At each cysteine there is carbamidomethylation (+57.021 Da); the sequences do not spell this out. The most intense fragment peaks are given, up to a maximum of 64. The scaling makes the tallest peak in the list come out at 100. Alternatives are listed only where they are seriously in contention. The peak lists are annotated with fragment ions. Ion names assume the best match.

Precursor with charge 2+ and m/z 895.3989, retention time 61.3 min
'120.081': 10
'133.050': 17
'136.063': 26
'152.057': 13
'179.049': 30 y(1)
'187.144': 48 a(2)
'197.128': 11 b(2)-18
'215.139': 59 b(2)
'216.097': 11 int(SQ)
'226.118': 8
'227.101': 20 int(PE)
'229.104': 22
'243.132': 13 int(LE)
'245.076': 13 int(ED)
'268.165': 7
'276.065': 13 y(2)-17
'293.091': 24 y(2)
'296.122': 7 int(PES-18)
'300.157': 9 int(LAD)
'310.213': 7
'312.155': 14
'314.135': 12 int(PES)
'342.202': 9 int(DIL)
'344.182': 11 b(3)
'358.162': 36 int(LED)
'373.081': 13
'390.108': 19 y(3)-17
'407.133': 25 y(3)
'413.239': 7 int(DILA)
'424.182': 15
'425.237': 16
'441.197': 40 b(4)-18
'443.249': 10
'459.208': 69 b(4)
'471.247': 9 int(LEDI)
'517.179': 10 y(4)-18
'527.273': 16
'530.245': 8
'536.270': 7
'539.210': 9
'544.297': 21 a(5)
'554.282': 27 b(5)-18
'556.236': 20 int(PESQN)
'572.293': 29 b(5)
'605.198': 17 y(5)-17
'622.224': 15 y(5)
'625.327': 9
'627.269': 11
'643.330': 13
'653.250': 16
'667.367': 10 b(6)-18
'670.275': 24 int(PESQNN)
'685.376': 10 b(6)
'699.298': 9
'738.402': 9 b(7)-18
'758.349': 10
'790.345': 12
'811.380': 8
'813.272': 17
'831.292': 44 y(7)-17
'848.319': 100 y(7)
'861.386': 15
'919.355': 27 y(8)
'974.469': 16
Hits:
1. TLEDILADAPESQNNC 0.99
Molecular formula: C72H116N20O31S
Monoisotopic mass: 1788.7836 Da
Precursor mass error: -0.2 ppm
Bond coverage: 11 of 15
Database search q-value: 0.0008
Protein match: Stimulator of interferon genes protein (STING1, Q86WV6)
Species: Homo sapiens
Observed mass: 1788.783 Da
Residues whose order the peaks leave open: T1-L2, A7-D8, P10-E11, S12-Q13

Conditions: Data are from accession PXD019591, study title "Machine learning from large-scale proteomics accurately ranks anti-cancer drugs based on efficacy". The sample was sourced from Homo sapiens. Conditions of this sample: material: cancer cell line. The proteins had been digested by trypsin. Measurements were performed with Q Exactive Plus as the instrument.